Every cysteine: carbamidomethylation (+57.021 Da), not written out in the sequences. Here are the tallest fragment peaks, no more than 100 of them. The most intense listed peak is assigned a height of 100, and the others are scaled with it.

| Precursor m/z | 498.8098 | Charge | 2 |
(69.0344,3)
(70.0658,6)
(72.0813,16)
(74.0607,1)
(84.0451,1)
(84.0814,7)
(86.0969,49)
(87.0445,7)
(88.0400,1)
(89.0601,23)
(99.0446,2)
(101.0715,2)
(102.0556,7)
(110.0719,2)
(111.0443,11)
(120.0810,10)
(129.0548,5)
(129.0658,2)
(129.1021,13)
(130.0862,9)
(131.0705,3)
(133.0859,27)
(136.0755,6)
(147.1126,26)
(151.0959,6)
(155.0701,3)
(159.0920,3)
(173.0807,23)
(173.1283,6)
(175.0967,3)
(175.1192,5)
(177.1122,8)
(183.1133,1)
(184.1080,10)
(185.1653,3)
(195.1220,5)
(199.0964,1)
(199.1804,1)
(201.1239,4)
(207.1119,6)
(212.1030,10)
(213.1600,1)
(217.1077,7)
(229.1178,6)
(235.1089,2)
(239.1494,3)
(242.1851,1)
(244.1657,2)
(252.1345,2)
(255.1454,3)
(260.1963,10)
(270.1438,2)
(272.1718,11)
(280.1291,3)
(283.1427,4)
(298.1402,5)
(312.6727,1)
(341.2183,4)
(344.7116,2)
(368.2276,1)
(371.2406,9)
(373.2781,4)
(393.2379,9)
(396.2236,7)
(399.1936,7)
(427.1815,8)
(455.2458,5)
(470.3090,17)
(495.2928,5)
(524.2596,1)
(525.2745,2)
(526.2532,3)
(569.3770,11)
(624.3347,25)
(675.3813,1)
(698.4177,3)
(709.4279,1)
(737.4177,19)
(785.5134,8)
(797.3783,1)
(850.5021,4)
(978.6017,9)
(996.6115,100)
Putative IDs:
  NPALVNKIK | 75%
Observed mass: 995.605 Da
Marked peaks: 70.0658 is Imm-P; 72.0813 is Imm-V; 84.0814 is Imm-K-NH3; 86.0969 is Imm-L/I; 129.1021 is y1-H2O; 130.0862 is y1-NH3; 147.1126 is y1; 184.1080 is a2; 212.1030 is b2; 242.1851 is y2-H2O; 255.1454 is a3; 260.1963 is y2; 283.1427 is b3; 368.2276 is a4; 396.2236 is b4; 495.2928 is b5; 785.5134 is y7

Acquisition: This sample is of Arabidopsis thaliana origin. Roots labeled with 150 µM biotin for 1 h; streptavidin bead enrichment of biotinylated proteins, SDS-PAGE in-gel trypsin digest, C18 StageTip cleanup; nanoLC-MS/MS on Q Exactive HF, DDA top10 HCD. Experimental condition: strain: Col-0; material: root; treatment: biotin 150 µM, 1 h; extract: streptavidin pull-down of biotinylated proteins. The protein sample was treated with trypsin for digestion. MS instrument: Q Exactive HF. Note that fragments of known charge are reported as if singly charged.